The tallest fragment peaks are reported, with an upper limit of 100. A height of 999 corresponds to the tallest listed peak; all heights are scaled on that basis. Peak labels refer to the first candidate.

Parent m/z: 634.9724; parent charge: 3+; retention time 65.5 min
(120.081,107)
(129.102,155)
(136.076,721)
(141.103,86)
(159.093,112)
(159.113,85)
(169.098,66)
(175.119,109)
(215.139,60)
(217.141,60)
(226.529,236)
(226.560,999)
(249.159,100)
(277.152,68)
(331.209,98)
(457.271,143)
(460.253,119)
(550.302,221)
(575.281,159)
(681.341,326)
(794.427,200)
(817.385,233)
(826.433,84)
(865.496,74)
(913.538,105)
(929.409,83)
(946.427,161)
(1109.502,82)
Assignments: 175.119: y1 +R, 331.209: y3 +VG, 460.253: y4 +E, 575.281: y5 +D, 817.385: y7 +NQ, 946.427: y8 +E, 1109.502: y9 +Y, 550.302: b5, 681.341: b6 +M, 794.427: b7 +I, 929.409: y8-17, 136.076: imm(Y)
Ranked matches:
- HLDLAMIYENQDEVGR (prob. 99%)
Modified residues: none
Chemical formula: C81H127N23O28S
Theoretical neutral mass: 1901.8942 Da
Explained intensity: 50%
Bonds covered: 9 of 15
Observed mass: 1901.895 Da
Residues the ladder does not order: H1-A5, N10-Q11, V14-G15

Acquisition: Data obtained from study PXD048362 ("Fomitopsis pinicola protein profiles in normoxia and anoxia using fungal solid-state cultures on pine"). Species of origin: Fomitopsis pinicola. Peptides were produced with trypsin as the protease. Instrument = Orbitrap Exploris 480.